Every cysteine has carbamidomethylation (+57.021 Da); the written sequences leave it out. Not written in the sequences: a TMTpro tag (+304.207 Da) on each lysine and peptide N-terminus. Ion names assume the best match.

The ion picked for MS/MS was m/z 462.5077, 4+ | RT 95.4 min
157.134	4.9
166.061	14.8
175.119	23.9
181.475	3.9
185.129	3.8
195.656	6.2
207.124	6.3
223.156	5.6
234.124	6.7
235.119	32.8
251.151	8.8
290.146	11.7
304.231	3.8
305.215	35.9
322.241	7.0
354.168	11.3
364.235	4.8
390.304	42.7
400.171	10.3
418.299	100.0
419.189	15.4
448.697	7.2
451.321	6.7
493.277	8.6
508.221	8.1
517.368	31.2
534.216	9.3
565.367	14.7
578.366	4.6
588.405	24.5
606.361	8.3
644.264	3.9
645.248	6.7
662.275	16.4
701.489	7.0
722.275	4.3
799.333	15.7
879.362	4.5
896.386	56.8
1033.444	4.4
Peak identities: y1+ +R (175.119), y2+ +D (290.146), y3+ +E (419.189), y4+ +D (534.216), y5+ +Q (662.275), y6+ +H (799.333), y6++ (400.171), y7+ +P (896.386), y7++ (448.697), y8+ +H (1033.444), b1+ +L (418.299), b2+ +V (517.368), b3+ +A (588.405), b4+ +L (701.489), y5-H2O+ (644.264), y5-NH3+ (645.248), y7-NH3+ (879.362), y8-H2O++ (508.221), a1+ (390.304), int AL-CO (157.134), int AL (185.129), int HP-CO (207.124), int IH-CO (223.156), int HP (235.119), int IH (251.151), int LIH (364.235), int PHQDED (722.275), tag ion (305.215)
Interpretation: LVALIHPHQDEDR, 0.50; else IVALIHPHQDEDR, 0.50
These differ only by I and L, which have the same mass.
Measured neutral mass: 1846.002 Da

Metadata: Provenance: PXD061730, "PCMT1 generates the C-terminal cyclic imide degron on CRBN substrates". Species listed for the study: Homo sapiens and Mus musculus. Urea lysis, reduction and alkylation, methanol-chloroform precipitation, Lys-C/trypsin digestion, TMTpro 16-plex labelling, high-pH reverse-phase fractionation into 20 pooled fractions, LC-MS/MS on an Orbitrap Eclipse. Experimental condition: run type: fraction series; material: hippocampus; tmt channels: wild type and Crbn knockout mice (4 each); fraction: 14. The sample was digested using trypsin. Tandem mass spectra were obtained on Orbitrap Eclipse by means of HCD fragmentation.